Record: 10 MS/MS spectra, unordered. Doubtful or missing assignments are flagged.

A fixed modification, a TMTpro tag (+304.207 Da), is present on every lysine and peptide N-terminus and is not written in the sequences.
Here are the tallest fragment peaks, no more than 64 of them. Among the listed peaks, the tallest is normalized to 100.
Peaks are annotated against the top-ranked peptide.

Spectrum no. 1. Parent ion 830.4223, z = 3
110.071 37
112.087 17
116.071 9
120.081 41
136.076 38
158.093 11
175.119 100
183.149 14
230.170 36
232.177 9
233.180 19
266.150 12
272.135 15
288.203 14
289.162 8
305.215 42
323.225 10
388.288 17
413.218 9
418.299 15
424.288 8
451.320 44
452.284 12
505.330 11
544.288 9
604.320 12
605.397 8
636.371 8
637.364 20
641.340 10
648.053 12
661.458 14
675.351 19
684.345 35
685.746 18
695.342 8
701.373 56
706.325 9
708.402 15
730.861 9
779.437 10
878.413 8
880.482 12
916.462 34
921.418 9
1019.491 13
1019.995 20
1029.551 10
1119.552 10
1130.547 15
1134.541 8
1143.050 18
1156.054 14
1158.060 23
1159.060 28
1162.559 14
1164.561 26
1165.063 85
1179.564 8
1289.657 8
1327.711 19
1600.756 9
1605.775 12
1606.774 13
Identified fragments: imm. R-NH3 = 112.087, imm. F = 120.081, y(1)-NH3+ = 158.093, y(1)+ = 175.119, internal PPA = 266.150, y(2)-NH3+ = 272.135, y(2)+ = 289.162, intact tag = 305.215, internal PPAF = 413.218, a(1)+ = 424.288, b(1)+ = 452.284, y(5)+ = 604.320, b(3)+ = 637.364, y(6)-NH3+ = 684.345, y(6)+ = 701.373, b(4)+ = 708.402, y(15)-H2O++ = 730.861, b(5)+ = 779.437, b(6)+ = 880.482, y(9)+ = 916.462, y(21)++ = 1019.491, y(21)++ 13C = 1019.995, y(10)+ = 1029.551, b(8)+ = 1162.559, y(14)+ = 1327.711
Best hit: FGQAATMEGIGAIGGTPPAFNR plus a sodium ion in place of a proton (+21.982 Da), site not determined
Confidence in the match: probable
Alternatives: none found
Taxon: Homo sapiens
Precursor neutral mass: 2488.245 Da

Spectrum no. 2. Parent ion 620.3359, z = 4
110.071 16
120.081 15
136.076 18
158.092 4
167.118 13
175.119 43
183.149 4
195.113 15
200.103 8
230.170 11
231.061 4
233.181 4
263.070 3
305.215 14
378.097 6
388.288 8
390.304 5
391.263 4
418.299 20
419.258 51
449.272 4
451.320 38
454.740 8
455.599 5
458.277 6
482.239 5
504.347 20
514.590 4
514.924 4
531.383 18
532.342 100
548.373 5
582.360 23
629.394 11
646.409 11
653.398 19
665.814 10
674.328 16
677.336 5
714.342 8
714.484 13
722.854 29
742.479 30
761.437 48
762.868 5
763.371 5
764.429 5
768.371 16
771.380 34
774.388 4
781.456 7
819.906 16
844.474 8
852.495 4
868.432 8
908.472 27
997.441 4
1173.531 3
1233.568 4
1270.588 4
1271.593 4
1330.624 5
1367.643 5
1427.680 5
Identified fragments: imm. Y = 136.076, y(1)-NH3+ = 158.092, internal PP-CO = 167.118, y(1)+ = 175.119, internal PP = 195.113, intact tag = 305.215, a(1)+ = 391.263, b(1)+ = 419.258, y(13)+++ = 482.239, a(2)+ = 504.347, y(14)+++ = 514.590, y(14)+++ 13C = 514.924, b(2)+ = 532.342, b(3)+ = 629.394, y(12)-NH3++ = 665.814, y(12)++ = 674.328, y(13)-NH3++ = 714.342, a(4)+ = 714.484, y(13)++ = 722.854, b(4)+ = 742.479, y(14)-NH3++ = 762.868, y(14)-NH3++ 13C = 763.371, y(6)+ = 768.371, y(14)++ = 771.380, y(15)++ = 819.906, y(16)++ = 868.432, y(9)+ = 997.441, y(11)-NH3+ = 1233.568, y(12)-NH3+ = 1330.624, y(13)-NH3+ = 1427.680
Best hit: NLPLPPPPPPRGGDLMAYDR isolated at M+1
Confidence in the match: confident
Alternatives: none found
Cleavages seen: 11 of 19
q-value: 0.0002
Taxon: Homo sapiens
Precursor neutral mass: 2477.314 Da (M+1 peak)

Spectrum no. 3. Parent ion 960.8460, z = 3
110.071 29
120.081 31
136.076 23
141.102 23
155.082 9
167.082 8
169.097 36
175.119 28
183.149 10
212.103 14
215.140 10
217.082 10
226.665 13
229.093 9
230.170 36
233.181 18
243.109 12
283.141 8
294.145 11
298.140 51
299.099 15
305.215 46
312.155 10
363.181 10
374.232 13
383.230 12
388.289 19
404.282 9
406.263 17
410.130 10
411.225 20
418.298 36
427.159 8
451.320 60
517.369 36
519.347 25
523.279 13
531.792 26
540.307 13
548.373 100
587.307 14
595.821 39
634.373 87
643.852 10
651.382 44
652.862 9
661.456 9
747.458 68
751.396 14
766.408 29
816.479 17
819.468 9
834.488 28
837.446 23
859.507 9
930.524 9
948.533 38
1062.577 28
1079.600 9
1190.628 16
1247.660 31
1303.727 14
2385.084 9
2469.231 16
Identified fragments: internal PA-CO = 141.102, internal PA = 169.097, internal SE = 217.082, internal NN = 229.093, internal NQ = 243.109, internal PAE = 298.140, intact tag = 305.215, b(1)+ = 406.263, internal EIPA = 411.225, y(1)+ = 451.320, b(2)+ = 519.347, y(2)+ = 548.373, b(3)+ = 634.373, y(3)+ = 651.382, b(4)+ = 747.458, y(4)+ = 766.408, b(5)-H2O+ = 816.479, b(5)+ = 834.488, y(5)+ = 837.446, b(6)-H2O+ = 930.524, b(6)+ = 948.533, b(7)+ = 1062.577, b(8)+ = 1190.628, y(9)+ = 1247.660, b(9)+ = 1303.727
Best hit: TLDLSNNQLSEIPAELADCPK isolated at M+1
Confidence in the match: confident
Alternatives: none found
Cleavages seen: 15 of 20
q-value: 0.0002
Taxon: Homo sapiens
Precursor neutral mass: 2879.516 Da (M+1 peak)

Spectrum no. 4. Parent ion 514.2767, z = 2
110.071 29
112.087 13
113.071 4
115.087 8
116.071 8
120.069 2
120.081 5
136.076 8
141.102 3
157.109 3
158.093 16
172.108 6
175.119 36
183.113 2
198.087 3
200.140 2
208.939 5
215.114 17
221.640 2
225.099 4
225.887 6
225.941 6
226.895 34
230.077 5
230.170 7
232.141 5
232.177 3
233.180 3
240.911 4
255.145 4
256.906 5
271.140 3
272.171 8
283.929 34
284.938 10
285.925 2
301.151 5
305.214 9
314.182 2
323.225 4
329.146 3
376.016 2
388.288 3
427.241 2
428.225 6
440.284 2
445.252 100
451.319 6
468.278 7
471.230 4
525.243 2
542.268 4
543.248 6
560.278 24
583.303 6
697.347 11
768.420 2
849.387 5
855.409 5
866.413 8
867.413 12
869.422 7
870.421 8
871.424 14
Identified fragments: imm. R-NH3 = 112.087, imm. Y = 136.076, y(1)-H2O+ = 157.109, y(1)-NH3+ = 158.093, y(1)+ = 175.119, y(2)-NH3+ = 215.114, internal N[Deamidated]GG = 230.077, y(2)+ = 232.141, internal GGVG = 271.140, intact tag = 305.214, y(3)-NH3+ = 314.182, internal N[Deamidated]GGV = 329.146, y(5)-NH3+ = 428.225, a(1)+ = 440.284, y(5)+ = 445.252, b(1)+ = 468.278, y(6)-NH3+ = 543.248, y(6)+ = 560.278, b(2)+ = 583.303, b(4)+ = 697.347
Best hit: YN[Deamidated]GGVGR
Confidence in the match: confident
Alternatives: none found
Cleavages seen: 5 of 6
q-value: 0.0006
Taxon: Homo sapiens
Precursor neutral mass: 1026.539 Da

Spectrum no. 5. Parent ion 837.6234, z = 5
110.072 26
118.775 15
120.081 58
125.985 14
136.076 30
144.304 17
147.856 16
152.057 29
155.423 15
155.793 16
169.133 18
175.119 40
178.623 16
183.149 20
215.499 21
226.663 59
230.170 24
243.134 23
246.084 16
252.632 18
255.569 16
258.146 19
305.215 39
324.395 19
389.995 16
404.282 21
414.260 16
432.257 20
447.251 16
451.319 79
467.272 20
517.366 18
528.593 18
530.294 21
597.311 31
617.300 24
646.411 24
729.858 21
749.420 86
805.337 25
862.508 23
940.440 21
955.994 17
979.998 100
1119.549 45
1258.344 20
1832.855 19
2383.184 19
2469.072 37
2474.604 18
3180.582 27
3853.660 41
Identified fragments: imm. H = 110.072, imm. Y = 136.076, y(1)+ = 175.119, internal SGI = 258.146, intact tag = 305.215, b(1)+ = 404.282, b(2)+ = 517.366, y(5)+ = 597.311, b(3)+ = 646.411, b(4)+ = 749.420, b(5)+ = 862.508, y(15)++ = 979.998
Best hit: VLECLASGIVMPDGSGIYDPCEKEATDAIGHLDR isolated at M+1
Confidence in the match: possible
Alternatives: none found
Precursor neutral mass: 4183.081 Da (M+1 peak)

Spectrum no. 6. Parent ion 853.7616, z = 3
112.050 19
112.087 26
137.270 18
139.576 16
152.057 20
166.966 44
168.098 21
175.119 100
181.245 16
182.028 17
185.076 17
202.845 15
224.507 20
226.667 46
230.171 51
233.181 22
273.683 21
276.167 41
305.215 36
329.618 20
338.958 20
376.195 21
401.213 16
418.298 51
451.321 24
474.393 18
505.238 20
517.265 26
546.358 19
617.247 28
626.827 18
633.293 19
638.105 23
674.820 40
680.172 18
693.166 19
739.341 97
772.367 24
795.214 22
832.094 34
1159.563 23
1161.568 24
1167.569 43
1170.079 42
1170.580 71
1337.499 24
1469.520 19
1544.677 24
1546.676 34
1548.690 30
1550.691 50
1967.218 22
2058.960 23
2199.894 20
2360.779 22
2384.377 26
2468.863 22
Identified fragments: imm. R-NH3 = 112.087, y(1)+ = 175.119, intact tag = 305.215, y(3)+ = 376.195, b(1)+ = 418.298, y(4)+ = 505.238, b(2)+ = 546.358, y(5)+ = 633.293, y(6)-NH3+ = 772.367, p-CH4SO+++ = 832.094
Best hit: IQMSSM[Oxidation]ESQNSLLRQENSR isolated at M+1
Confidence in the match: possible
Alternatives: IQM[Oxidation]SSMESQNSLLRQENSR isolated at M+1 - unlikely
Precursor neutral mass: 2558.263 Da (M+1 peak)

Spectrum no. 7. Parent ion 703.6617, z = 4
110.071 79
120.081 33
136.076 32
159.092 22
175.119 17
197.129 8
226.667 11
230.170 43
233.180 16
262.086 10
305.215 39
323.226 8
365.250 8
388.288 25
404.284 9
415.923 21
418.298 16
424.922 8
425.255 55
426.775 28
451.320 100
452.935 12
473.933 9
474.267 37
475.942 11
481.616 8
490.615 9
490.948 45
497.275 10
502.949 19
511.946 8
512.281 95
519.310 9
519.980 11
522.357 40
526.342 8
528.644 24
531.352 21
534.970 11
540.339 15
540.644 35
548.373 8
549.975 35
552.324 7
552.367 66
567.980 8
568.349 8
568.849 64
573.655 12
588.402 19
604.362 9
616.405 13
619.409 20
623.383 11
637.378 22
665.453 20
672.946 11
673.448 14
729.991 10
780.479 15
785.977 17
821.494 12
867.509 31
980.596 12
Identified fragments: imm. H = 110.071, internal M[Oxidation]N = 262.086, intact tag = 305.215, b(7)+++ = 425.255, b(2)++ = 426.775, y(1)+ = 451.320, b(8)+++ = 474.267, b(9)+++ = 512.281, b(5)++ = 540.339, b(10)+++ = 549.975, y(2)+ = 552.367, b(6)++ = 568.849, b(11)+++ = 573.655, b(7)++ = 637.378, y(3)+ = 665.453, y(4)+ = 780.479, y(5)+ = 867.509, y(6)+ = 980.596
Best hit: KN[Deamidated]GGLGHM[Oxidation]NIALLSDLTK
Confidence in the match: confident
Alternatives: none found
Cleavages seen: 14 of 17
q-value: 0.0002
Taxon: Homo sapiens
Precursor neutral mass: 2810.618 Da

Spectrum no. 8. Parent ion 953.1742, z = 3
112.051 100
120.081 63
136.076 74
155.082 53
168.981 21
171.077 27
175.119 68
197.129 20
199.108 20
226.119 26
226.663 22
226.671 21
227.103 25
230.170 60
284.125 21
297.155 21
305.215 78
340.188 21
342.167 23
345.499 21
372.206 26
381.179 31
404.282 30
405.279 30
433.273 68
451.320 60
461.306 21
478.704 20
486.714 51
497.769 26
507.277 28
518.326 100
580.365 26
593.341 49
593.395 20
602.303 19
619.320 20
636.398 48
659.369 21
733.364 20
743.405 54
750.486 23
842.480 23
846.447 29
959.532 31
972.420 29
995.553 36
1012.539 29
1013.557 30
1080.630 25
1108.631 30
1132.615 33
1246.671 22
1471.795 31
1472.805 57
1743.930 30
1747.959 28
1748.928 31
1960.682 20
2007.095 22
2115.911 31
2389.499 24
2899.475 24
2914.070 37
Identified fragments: imm. F = 120.081, y(1)+ = 175.119, internal PEG = 284.125, intact tag = 305.215, internal PPEG = 381.179, b(1)+ = 404.282, b(2)+ = 461.306, b(3)+ = 518.326, y(5)-NH3+ = 602.303, y(5)+ = 619.320, y(6)+ = 733.364, y(7)+ = 846.447, y(8)+ = 959.532, b(8)+ = 995.553, a(9)+ = 1080.630, b(9)+ = 1108.631, y(11)+ = 1246.671, b(16)-H2O+ = 1748.928
Best hit: VGGPPPEGLPGFNSGVMLLNLEAMR isolated at M+1
Confidence in the match: probable
Alternatives: none found
Cleavages seen: 11 of 24
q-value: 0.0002
Taxon: Homo sapiens
Precursor neutral mass: 2856.501 Da (M+1 peak)

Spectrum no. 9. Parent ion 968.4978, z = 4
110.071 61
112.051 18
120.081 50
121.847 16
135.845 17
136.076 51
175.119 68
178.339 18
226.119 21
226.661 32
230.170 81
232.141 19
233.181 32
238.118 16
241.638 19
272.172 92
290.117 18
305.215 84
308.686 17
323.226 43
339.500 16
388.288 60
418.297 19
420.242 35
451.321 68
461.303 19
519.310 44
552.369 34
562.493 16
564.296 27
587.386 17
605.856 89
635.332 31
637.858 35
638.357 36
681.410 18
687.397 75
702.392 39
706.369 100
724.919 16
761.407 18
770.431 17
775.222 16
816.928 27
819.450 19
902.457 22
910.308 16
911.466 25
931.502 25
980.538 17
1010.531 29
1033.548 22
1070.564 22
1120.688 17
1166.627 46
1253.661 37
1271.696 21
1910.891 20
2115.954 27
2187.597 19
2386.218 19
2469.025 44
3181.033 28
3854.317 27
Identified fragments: imm. H = 110.071, imm. F = 120.081, imm. Y = 136.076, y(1)+ = 175.119, intact tag = 305.215, b(1)+ = 420.242, b(2)+ = 519.310, b(4)+ = 687.397, b(12)++ = 980.538, y(10)+ = 1166.627, y(11)+ = 1253.661
Best hit: DVPAYSQDTFKVHYENNSPFLTITSMTR isolated at M+1
Confidence in the match: probable
Alternatives: none found
Cleavages seen: 7 of 27
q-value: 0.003
Taxon: Homo sapiens
Precursor neutral mass: 3869.962 Da (M+1 peak)

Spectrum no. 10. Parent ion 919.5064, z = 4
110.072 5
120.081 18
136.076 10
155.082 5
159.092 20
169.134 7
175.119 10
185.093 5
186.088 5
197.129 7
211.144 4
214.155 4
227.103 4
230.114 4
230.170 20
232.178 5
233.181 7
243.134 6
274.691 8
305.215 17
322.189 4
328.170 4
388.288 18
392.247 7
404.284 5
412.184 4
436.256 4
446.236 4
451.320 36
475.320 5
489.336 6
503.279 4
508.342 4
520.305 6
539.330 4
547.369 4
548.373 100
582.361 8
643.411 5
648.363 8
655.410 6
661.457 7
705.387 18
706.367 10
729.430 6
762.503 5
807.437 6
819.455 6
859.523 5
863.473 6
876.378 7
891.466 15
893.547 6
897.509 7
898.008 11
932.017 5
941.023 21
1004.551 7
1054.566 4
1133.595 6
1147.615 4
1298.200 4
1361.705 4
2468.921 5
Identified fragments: imm. F = 120.081, imm. W = 159.092, internal SP = 185.093, internal QG = 186.088, internal LP = 211.144, internal PE = 227.103, internal TQ = 230.114, internal LE = 243.134, y(2)++ = 274.691, intact tag = 305.215, b(1)+ = 392.247, y(1)+ = 451.320, b(2)-NH3+ = 503.279, b(2)+ = 520.305, y(2)+ = 548.373, b(3)+ = 648.363, y(3)+ = 661.457, b(4)+ = 705.387, y(4)+ = 762.503, a(5)+ = 863.473, b(5)+ = 891.466, y(5)+ = 893.547, b(10)++ = 897.509, b(10)++ 13C = 898.008, b(11)-H2O++ = 932.017, b(11)++ = 941.023, b(6)+ = 1004.551, b(7)+ = 1133.595, b(9)+ = 1361.705
Best hit: SQQGWLEIDKSPEGQ[Deamidated]FTQLMTLPK
Confidence in the match: possible
Alternatives: SQQGWLEIDKSPEGQFTQ[Deamidated]LMTLPK - possible; SQQGWLEIDKSPEGQFTQLMTLPK isolated at M+1 - unlikely
Taxon: Homo sapiens
Precursor neutral mass: 3673.996 Da

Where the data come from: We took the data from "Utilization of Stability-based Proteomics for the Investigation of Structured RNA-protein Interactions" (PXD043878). The sample under study is from Homo sapiens. Sample details: strain: LNCaP; material: nuclear lysate. Digestion enzyme: trypsin. Which instrument and fragmentation? Orbitrap Exploris 480 and HCD.